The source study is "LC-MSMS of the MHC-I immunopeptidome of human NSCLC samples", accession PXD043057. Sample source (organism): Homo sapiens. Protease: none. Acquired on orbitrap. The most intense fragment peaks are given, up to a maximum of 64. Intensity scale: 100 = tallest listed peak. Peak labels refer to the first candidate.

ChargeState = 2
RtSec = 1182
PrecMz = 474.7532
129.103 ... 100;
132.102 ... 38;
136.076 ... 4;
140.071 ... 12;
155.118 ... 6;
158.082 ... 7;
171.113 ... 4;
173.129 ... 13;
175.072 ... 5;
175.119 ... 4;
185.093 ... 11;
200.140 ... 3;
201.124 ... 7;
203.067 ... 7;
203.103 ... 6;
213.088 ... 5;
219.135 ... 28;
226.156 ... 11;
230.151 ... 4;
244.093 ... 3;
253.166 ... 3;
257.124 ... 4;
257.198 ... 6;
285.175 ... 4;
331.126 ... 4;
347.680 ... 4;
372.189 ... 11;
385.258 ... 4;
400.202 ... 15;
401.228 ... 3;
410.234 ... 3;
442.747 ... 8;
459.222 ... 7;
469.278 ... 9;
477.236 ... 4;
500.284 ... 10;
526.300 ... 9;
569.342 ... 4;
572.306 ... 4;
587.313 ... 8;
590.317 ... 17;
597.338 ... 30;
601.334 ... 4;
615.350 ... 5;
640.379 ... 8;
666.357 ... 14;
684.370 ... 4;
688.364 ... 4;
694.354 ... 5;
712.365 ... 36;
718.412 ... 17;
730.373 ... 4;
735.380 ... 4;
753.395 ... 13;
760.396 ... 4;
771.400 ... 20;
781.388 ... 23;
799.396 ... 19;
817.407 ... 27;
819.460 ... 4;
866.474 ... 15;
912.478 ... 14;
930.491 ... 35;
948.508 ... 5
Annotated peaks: y1+ = 132.102; y2-H2O+ = 201.124; a2+ = 203.103; b2-H2O+ = 213.088; y2+ = 219.135; internal-GAD = 244.093; internal-GADS = 331.126; internal-KGAD = 372.189; internal-KKGA = 385.258; b8-H2O++ = 400.202; y8-H2O++ = 401.228; y8++ = 410.234; b4-H2O+ = 469.278; b5-H2O+ = 526.300; y6-H2O+ = 572.306; y6+ = 590.317; b6-H2O+ = 597.338; b6+ = 615.350; b7-H2O+ = 712.365; y7+ = 718.412; b7+ = 730.373; b8-H2O+ = 799.396; b8+ = 817.407; y8+ = 819.460; parent+ = 948.508
Proposed peptides:
- ETKKGADSL (confidence 99%)
Molecular formula: C39H69N11O16 | Intensity explained: 43% | Backbone bonds with an ion: 6 of 8 | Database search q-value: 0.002 | Order not fixed by the main ion series: K4-A6